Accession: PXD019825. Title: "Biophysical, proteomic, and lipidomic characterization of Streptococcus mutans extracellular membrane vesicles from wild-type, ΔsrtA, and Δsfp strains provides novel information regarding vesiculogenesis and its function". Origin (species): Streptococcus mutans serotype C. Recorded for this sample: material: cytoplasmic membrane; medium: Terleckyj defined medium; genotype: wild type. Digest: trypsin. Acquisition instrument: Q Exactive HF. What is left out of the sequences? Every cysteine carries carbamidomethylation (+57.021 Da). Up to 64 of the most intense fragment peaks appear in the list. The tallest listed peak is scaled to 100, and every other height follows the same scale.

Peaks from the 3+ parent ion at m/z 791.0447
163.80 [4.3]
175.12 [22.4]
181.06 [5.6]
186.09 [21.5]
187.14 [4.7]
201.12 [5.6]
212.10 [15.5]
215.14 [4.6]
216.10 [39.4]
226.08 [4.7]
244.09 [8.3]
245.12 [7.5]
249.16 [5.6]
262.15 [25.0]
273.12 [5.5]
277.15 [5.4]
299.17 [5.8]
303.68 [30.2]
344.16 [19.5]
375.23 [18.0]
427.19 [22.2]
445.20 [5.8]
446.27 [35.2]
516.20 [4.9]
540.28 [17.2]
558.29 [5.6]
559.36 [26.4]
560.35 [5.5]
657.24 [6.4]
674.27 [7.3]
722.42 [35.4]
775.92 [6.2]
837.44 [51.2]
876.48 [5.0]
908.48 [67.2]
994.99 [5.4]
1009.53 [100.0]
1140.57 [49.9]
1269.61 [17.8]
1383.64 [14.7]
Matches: {"SQQTISASNANEMTADYLAISR": "high"}
PTMs: none | Molecular formula: C97H159N29O38S | Calculated monoisotopic mass: 2370.1122 Da | Precursor mass error: +0.0 ppm | Bond coverage: 15 of 21 | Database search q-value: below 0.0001 | Source protein: GntR family transcriptional regulator (IGS65_002925, A0AAX1K471) | Protein positions: 173-194 | Measured neutral mass: 2370.112 Da
Ion assignments: 175.12 (y1), 262.15 (y2), 375.23 (y3), 446.27 (y4), 559.36 (y5), 722.42 (y6), 837.44 (y7), 908.48 (y8), 1009.53 (y9), 1140.57 (y10), 1269.61 (y11), 216.10 (b2), 344.16 (b3), 445.20 (b4), 558.29 (b5), 245.12 (y2-NH3), 427.19 (b4-H2O), 540.28 (b5-H2O), 186.09 (int(NA)), 187.14 (int(TI-CO)), 201.12 (int(IS)), 215.14 (int(TI)), 226.08 (int(NE-H2O)), 244.09 (int(NE)), 249.16 (int(YL-CO)), 273.12 (int(ASN)), 277.15 (int(YL))